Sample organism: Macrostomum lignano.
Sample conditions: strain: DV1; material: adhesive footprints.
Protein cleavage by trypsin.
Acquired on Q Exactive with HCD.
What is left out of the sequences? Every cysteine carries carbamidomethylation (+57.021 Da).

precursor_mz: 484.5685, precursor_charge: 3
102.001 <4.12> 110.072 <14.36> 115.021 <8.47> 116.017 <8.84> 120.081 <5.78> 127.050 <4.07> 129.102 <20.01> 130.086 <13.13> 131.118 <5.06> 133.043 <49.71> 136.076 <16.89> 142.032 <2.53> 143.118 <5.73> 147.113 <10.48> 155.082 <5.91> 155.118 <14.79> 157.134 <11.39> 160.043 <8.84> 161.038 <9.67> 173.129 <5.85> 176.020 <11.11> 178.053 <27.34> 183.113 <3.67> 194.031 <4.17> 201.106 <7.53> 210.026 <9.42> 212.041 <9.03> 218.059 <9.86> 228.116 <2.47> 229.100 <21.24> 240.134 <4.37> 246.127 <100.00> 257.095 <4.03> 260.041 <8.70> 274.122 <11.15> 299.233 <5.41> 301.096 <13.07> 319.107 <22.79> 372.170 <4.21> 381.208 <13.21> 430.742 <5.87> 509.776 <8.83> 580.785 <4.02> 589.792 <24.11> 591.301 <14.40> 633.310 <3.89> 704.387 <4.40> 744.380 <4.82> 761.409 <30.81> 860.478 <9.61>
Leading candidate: CLCGTVGLCRQK
Confidence: almost certain
Modified residues: only the fixed ones
Elemental formula: C57H102N20O18S3
Monoisotopic mass: 1450.6843 Da
Precursor mass error: -0.4 ppm
Intensity explained: 59%
Backbone bonds with an ion: 7 of 11
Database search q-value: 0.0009
Measured neutral mass: 1450.684 Da
Stretches of unproven order: C1-L2, G4-T5, C9-Q11
Identified fragments:
y1+	147.113
y4+	591.301
y5+	704.387
y6+	761.409
y6++	381.208
y7+	860.478
y7++	430.742
y9++	509.776
y10++	589.792
b2+	274.122
y1-H2O+	129.102
y1-NH3+	130.086
y6-NH3+	744.380
y10-H2O++	580.785
a1+	133.043
a2+	246.127
internal CG	218.059
internal CGT-H2O	301.096
internal CGT	319.107